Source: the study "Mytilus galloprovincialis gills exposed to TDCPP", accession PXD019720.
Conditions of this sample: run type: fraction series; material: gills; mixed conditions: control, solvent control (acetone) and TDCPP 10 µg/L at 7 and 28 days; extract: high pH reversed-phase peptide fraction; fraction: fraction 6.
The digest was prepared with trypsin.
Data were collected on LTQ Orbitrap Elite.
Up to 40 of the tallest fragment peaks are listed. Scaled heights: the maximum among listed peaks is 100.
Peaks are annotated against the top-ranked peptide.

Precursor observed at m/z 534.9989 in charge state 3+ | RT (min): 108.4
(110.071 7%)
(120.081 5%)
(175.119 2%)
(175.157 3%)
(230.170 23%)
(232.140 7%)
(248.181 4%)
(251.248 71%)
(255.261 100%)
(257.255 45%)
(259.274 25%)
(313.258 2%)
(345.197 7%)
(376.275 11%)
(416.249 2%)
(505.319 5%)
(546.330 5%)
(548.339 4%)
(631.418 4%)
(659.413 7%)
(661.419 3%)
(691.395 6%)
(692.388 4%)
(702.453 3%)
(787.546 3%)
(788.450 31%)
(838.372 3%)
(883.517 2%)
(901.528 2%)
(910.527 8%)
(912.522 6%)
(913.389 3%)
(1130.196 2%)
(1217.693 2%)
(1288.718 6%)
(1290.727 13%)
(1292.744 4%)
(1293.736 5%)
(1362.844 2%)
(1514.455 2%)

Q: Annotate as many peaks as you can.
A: 230.170: cleaved tag, 345.197: b1, 376.275: y1, 505.319: y2, 691.395: y3, 702.453: b2, 787.546: a3, 788.450: y4, 883.517: y5-H2O, 901.528: y5

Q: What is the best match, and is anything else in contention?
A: [TMT6plex]-DK[TMT6plex]LPWEK[TMT6plex] (prob. 0.99)

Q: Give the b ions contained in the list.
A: b1 and b2.

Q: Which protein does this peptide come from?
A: C-type lectin domain-containing protein (MGAL_10B070373, A0A8B6HEU0), residues 84 to 90.